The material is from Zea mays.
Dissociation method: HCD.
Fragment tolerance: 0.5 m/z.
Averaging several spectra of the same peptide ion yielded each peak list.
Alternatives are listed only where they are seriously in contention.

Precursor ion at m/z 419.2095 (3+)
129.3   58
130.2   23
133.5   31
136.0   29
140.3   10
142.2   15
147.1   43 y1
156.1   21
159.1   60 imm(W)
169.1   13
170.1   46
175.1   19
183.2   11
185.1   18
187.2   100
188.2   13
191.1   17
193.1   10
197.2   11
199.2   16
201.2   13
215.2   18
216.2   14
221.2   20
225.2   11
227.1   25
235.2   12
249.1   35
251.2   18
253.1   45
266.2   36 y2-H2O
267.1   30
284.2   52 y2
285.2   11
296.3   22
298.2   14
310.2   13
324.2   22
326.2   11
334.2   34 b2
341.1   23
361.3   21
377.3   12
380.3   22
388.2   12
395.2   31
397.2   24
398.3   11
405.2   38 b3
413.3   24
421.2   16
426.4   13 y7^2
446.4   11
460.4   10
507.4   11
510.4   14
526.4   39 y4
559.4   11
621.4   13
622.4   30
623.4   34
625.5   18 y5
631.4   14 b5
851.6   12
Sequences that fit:
1) WM[Oxidation]APEVIEHK (prob. 0.90)
2) W[Oxidation]MAPEVIEHK (prob. 0.05)
The peaks do not settle the modification site.
Molecular formula: C57H86N14O16S
Theoretical neutral mass: 1254.6067 Da
Share of listed intensity explained: 23%
Bond coverage: 6 of 9
Residues whose order the peaks leave open: W1-M2, P4-E5, I7-E8